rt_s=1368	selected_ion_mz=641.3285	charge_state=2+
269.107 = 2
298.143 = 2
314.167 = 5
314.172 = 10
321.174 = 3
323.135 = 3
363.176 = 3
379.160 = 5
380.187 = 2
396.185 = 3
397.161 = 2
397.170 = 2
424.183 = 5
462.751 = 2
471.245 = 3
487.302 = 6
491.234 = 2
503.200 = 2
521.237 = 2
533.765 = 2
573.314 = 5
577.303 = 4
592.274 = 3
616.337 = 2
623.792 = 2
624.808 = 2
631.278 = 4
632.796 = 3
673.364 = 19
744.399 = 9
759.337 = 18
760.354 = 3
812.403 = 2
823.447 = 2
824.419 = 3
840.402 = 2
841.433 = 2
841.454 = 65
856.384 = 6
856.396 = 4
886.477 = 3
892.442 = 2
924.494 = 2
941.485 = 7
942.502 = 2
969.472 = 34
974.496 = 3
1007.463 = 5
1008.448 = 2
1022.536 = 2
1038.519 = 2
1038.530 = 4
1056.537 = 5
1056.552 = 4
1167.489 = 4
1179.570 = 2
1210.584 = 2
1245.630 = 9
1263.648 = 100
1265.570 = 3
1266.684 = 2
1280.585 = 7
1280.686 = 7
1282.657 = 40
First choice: QPNTPAGEVVNR
P(correct): 0.99
Modified residues: none | Elemental formula: C53H88N18O19 | Calculated mass: 1280.6473 Da | Error: -3.8 ppm | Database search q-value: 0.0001 | Protein match: TonB-dependent receptor (D1632_03275, A0A3M7LE47) | Protein positions: 536-547 | Species: Chryseobacterium nematophagum
Matched peaks: b3-17 at 323.135, b4-17 at 424.183, y9-18(2+) at 462.751, y4 at 487.302, b5-17 at 521.237, y11(2+) at 577.303, b6-17 at 592.274, y5 at 616.337, y6 at 673.364, y7 at 744.399, y8-18 at 823.447, y8-17 at 824.419, y8 at 841.454, y9-18 at 924.494, y9 at 942.502, y10-18 at 1038.530, y10 at 1056.537

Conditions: Sample: Chryseobacterium nematophagum. Sample details: material: culture supernatant (secreted proteins); time: overnight culture; extract: TCA precipitation. The protease used was trypsin. The instrument in this experiment was timsTOF HT.